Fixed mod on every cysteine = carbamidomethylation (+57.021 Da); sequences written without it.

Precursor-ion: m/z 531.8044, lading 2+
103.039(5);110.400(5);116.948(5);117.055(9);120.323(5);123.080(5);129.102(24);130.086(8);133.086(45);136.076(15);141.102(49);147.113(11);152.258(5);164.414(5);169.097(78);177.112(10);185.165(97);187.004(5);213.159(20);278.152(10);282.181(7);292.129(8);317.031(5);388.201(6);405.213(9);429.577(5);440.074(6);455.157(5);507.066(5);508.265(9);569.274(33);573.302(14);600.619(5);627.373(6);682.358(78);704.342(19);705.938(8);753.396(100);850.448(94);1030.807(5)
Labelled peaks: 753.40: y6 | 185.17: a2 | 850.45: y7 | 169.10: int PA | 682.36: y5 | 141.10: int PA-CO | 569.27: y4 | 129.10: y1-H2O | 213.16: b2 | 704.34: int PAIYQM | 136.08: immonium Y | 573.30: int PAIYQ | 147.11: y1 | 278.15: y2 | 405.21: int IYQ | 130.09: y1-NH3 | 292.13: int YQ | 282.18: int PAI | 388.20: y3-H2O
Candidate peptides:
- LVPAIYQMK, 0.99
PTMs: none; Elemental formula: C50H83N11O12S; Explained intensity: 80%; Taxon: Synechocystis sp.; Precursor neutral mass: 1061.594 Da; Residues the ladder does not order: L1-V2, Y6-Q7

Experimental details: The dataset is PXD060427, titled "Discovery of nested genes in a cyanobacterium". Organism of origin: Synechocystis sp. PCC 6803. The study combined ribosome profiling and deep proteomics to identify nested genes in the cyanobacterium Synechocystis sp. PCC 6803. FLAG-tagged proteins, including nested-gene products and their host-gene products, with sfGFP-FLAG as control, were expressed from a rhamnose-inducible plasmid and subjected to anti-FLAG co-immunoprecipitation in triplicate. Sample conditions: strain: PCC 6803; material: cells; genotype: wild type with plasmid pVZ322S expressing Slr1079-3xFLAG; treatment: bait: Slr1079-3xFLAG; time: 24 h after rhamnose induction; medium: CD medium (high-density cultivation); extract: anti-FLAG co-immunoprecipitation eluate. The proteins were cleaved with trypsin. Instrument: Q Exactive HF. The peak lists were processed by MaxQuant, which moves fragments of known charge to their 1+ m/z.